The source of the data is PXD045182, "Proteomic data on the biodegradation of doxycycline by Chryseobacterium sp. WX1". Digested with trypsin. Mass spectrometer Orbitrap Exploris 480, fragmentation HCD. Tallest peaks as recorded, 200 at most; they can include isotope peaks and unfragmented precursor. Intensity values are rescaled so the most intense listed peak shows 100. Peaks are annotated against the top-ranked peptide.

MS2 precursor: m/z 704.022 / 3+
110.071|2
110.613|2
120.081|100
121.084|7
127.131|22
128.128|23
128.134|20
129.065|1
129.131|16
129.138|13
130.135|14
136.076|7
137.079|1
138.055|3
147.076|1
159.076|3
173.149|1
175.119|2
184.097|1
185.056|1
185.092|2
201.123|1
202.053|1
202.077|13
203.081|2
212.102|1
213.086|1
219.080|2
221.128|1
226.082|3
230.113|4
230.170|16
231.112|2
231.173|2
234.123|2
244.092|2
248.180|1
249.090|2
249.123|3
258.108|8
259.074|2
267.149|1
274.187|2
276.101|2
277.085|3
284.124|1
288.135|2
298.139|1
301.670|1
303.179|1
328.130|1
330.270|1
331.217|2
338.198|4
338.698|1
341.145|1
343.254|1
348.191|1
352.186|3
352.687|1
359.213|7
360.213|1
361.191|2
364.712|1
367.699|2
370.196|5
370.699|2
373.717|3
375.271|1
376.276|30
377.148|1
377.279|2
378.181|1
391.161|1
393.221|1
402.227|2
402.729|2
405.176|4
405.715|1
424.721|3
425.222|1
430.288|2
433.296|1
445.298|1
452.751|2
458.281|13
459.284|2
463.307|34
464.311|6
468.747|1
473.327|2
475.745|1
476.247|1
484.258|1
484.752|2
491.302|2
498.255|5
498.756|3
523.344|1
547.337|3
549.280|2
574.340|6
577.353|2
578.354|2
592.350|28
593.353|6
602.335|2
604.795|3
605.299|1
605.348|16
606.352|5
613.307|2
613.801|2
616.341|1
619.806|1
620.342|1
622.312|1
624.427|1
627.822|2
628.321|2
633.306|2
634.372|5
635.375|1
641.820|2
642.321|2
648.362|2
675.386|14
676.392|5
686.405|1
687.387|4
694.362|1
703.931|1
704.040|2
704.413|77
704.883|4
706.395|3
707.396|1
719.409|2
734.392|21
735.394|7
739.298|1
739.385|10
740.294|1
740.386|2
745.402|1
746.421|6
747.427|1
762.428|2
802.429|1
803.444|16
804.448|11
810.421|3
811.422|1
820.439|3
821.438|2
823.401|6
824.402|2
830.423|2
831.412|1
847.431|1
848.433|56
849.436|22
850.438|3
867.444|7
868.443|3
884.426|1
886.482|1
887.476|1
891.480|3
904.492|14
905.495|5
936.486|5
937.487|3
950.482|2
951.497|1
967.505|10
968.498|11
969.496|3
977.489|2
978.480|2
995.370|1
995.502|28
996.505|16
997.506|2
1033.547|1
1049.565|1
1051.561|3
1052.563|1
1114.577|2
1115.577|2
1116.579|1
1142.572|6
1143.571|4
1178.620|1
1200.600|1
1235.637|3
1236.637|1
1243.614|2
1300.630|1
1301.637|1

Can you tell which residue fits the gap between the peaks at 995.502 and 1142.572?
The interval measures 147.070 and matches phenylalanine (F), residue mass 147.068.

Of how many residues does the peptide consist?
14 residues.

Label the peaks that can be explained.
| m/z | ion |
|---|---|
| 120.08 | imm. F |
| 121.08 | imm. F iso1 |
| 127.13 | tag reporter |
| 128.13 | tag reporter |
| 128.13 | tag reporter |
| 129.07 | int(GA) |
| 129.13 | tag reporter |
| 129.14 | tag reporter |
| 130.14 | tag reporter |
| 219.08 | int(AM(ox)) |
| 230.17 | cleaved tag |
| 231.17 | cleaved tag iso1 |
| 249.09 | int(M(ox)E-CO) |
| 259.07 | int(M(ox)E-H2O) |
| 276.10 | int(GAM(ox)) |
| 277.09 | int(M(ox)E) |
| 331.22 | a1 |
| 338.20 | y4-CH4SO^2 |
| 338.70 | y4-CH4SO^2 iso1 |
| 359.21 | b1 |
| 360.21 | b1 iso1 |
| 361.19 | y4-H2O^2 |
| 370.20 | y4^2 |
| 370.70 | y4^2 iso1 |
| 373.72 | y5-CH4SO^2 |
| 376.28 | y1 |
| 377.28 | y1 iso1 |
| 405.72 | y5^2 |
| 430.29 | a2 |
| 445.30 | y2-H2O |
| 458.28 | b2 |
| 459.28 | b2 iso1 |
| 463.31 | y2 |
| 464.31 | y2 iso1 |
| 498.26 | y7^2 |
| 498.76 | y7^2 iso1 |
| 574.34 | y3-H2O |
| 577.35 | a3 |
| 592.35 | y3 |
| 593.35 | y3 iso1 |
| 605.35 | b3 |
| 606.35 | b3 iso1 |
| 675.39 | y4-CH4SO |
| 676.39 | y4-CH4SO iso1 |
| 706.40 | a4 |
| 707.40 | a4 iso1 |
| 734.39 | b4 |
| 735.39 | b4 iso1 |
| 739.39 | y4 |
| 740.39 | y4 iso1 |
| 746.42 | y5-CH4SO |
| 747.43 | y5-CH4SO iso1 |
| 803.44 | y6-CH4SO |
| 804.45 | y6-CH4SO iso1 |
| 810.42 | y5 |
| 811.42 | y5 iso1 |
| 867.44 | y6 |
| 868.44 | y6 iso1 |
| 950.48 | b6-H2O |
| 968.50 | b6 |
| 969.50 | b6 iso1 |
| 977.49 | y7-H2O |
| 978.48 | y7-NH3 |
| 995.50 | y7 |
| 996.51 | y7 iso1 |
| 997.51 | y7 iso2 |
| 1142.57 | y8 |
| 1143.57 | y8 iso1 |
| 1243.61 | b8 |
| 1300.63 | b9 |
| 1301.64 | b9 iso1 |

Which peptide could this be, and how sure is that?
{"(tmt)-EVFESFFQGAM(ox)ESK(tmt)": "99%"}

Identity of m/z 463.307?
m/z 463.307 is due to y2, that is, the last 2 residues (SK), charge 1+.

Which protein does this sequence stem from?
N-acetyltransferase (EG352_00555, A0AAD0YQC6, Chryseobacterium indologenes), residues 49 to 62.

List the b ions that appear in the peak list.
b1, b2, b3, b4, b6, b8 and b9.